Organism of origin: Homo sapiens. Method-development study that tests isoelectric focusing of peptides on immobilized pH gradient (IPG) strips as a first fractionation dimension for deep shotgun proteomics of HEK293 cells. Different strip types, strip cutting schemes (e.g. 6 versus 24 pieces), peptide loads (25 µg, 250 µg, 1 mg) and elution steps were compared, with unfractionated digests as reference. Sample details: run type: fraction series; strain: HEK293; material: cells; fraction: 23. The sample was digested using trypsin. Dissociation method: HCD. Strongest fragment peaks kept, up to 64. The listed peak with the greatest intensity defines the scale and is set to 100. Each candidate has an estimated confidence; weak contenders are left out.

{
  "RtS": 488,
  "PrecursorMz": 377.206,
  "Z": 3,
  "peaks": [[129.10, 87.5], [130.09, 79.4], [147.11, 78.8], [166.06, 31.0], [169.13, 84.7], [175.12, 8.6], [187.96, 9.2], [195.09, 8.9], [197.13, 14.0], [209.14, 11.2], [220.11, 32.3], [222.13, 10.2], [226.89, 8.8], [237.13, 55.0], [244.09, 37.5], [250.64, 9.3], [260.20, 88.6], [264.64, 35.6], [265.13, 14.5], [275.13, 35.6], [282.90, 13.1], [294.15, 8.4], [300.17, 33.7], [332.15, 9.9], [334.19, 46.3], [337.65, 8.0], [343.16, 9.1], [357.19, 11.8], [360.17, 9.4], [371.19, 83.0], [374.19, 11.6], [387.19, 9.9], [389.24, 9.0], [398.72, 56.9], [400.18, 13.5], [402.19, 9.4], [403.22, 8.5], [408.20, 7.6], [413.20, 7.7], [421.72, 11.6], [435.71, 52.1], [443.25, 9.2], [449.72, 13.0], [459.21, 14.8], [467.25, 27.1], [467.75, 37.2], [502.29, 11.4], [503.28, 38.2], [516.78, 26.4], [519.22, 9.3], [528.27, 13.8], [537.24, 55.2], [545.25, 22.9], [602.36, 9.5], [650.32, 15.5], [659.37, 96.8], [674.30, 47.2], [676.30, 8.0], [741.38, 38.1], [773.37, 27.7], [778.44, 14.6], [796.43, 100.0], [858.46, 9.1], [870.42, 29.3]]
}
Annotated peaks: 147.11 (y1), 260.20 (y2), 389.24 (y3), 503.28 (y4), 659.37 (y6), 796.43 (y7), 398.72 (y7²⁺), 467.25 (y8²⁺), 516.78 (y9²⁺), 197.13 (b2), 334.19 (b3), 528.27 (b5), 264.64 (b5²⁺), 741.38 (b7), 371.19 (b7²⁺), 870.42 (b8), 435.71 (b8²⁺), 129.10 (y1-H2O), 130.09 (y1-NH3), 169.13 (a2), 195.09 (int HG), 209.14 (int VH-CO), 237.13 (int VH), 244.09 (int NQ(+0.98)), 275.13 (int HH), 294.15 (int HGV), 332.15 (int HHG), 343.16 (int VNQ(+0.98)), 374.19 (int VHH), 400.18 (int GVNQ(+0.98)), 408.20 (int HGVN)
Sequence: PVHHGVNQ(+0.98)LK
ID confidence: secure, 99%
Modified residues: deamidation on Q8
Chemical formula: C50H80N16O14
Share of listed intensity explained: 70%
Cleavages seen: 9 of 9
Organism: Homo sapiens
Precursor neutral mass: 1128.596 Da
Residues the ladder does not order: none